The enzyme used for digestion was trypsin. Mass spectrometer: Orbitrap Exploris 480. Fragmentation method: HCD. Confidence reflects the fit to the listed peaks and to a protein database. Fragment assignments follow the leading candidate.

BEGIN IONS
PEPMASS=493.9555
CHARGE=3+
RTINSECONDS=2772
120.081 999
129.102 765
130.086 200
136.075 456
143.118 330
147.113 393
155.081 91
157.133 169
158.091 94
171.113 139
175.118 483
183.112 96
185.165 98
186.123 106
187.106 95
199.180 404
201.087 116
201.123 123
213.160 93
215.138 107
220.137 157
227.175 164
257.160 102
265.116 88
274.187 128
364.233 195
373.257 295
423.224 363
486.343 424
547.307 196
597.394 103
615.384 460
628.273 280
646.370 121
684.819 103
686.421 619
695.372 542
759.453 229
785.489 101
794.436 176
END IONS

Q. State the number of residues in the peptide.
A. Residues: 14.

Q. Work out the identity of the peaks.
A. 175.118 is y1 +R, 274.187 is y2 +V, 373.257 is y3 +V, 486.343 is y4 +L, 615.384 is y5 +E, 686.421 is y6 +A, 785.489 is y7 +V, 695.372 is b7, 794.436 is b8 +V, 158.091 is y1-NH3, 257.160 is y2-NH3, 547.307 is y10-NH3^2, 423.224 is PPLD internal

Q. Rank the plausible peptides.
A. SGKPPLDVAELVVR
Confidence: 99%

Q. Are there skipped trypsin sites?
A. None were missed.

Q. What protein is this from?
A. Isoaspartyl peptidase/L-asparaginase 1 (At5g08100, P50287), residues 44 to 57; it is shared, with other genes numbering 2.

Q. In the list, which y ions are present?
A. y1, y2, y3, y4, y5, y6 and y7.